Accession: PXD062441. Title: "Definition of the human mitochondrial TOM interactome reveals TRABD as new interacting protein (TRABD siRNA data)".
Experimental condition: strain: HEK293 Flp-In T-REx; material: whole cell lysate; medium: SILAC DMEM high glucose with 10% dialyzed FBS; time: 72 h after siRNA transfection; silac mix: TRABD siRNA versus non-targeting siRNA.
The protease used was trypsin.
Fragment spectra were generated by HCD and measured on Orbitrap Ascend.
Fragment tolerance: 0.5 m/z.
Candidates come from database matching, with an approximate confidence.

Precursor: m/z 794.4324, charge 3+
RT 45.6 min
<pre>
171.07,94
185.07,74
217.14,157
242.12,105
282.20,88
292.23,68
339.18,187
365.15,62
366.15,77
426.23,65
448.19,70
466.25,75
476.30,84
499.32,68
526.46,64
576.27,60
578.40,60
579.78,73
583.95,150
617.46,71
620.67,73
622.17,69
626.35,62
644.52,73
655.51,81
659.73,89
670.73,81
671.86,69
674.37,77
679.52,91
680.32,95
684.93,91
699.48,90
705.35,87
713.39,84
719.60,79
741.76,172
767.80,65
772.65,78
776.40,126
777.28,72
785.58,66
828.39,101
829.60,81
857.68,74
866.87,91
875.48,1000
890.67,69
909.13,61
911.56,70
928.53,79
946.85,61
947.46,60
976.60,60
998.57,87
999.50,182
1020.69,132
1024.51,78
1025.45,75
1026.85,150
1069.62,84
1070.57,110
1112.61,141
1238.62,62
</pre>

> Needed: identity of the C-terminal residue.
Lysine, i.e. K.

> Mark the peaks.
- 339.18: y3+ +PSK(+8.01)
- 626.35: y6+ +VST
- 1020.69: y10+
- 875.48: y17++
- 583.95: y17+++
- 976.60: y19++ +SD
- 1026.85: y20++ +T
- 171.07: b2+ +GI
- 998.57: b11+
- 1112.61: b12+ +N
- 499.32: b6-H2O+
- 242.12: y2+ or b3+
- 1070.57: y21++ or b22++

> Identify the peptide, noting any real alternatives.
1. GIASTSDPPTANIK(+8.01)PTPVVSTPSK(+8.01) (secure, 98%)

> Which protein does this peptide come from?
Nucleoprotein TPR (TPR, P12270), residues 1657 to 1680.